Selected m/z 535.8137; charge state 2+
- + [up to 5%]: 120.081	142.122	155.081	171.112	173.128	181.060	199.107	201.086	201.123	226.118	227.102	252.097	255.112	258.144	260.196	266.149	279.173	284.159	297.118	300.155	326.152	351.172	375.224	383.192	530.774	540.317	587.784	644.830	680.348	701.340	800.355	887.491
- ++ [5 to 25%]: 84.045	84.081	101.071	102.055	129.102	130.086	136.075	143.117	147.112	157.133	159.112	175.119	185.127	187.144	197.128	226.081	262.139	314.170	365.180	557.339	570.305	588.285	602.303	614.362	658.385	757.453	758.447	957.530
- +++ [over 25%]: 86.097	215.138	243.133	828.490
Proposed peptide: IEAVTPSVVR
Match probability: 0.99
Modified residues: none; Formula: C47H83N13O15; Mass error: -0.3 ppm; Matched intensity: 63%; Bond coverage: 6 of 9; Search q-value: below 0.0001; Observed mass: 1069.613 Da
Identified fragments: 86.10 -> immonium L/I | 828.49 -> y8 | 243.13 -> b2 | 215.14 -> a2 | 557.34 -> y5 | 658.39 -> y6 | 314.17 -> b3 | 84.05 -> immonium E-H2O | 757.45 -> y7 | 102.06 -> immonium E | 957.53 -> y9 | 175.12 -> y1 | 143.12 -> internal-AV-CO | 201.12 -> internal-VT | 171.11 -> internal-AV | 201.09 -> internal-EA | 284.16 -> internal-PSV | 540.32 -> y5-NH3 | 173.13 -> internal-VT-CO | 266.15 -> internal-PSV-H2O | 279.17 -> y5²⁺ | 199.11 -> internal-TP | 300.16 -> internal-EAV

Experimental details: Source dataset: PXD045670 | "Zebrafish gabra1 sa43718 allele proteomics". Sample species: Danio rerio. Digested with trypsin. Run on Q Exactive.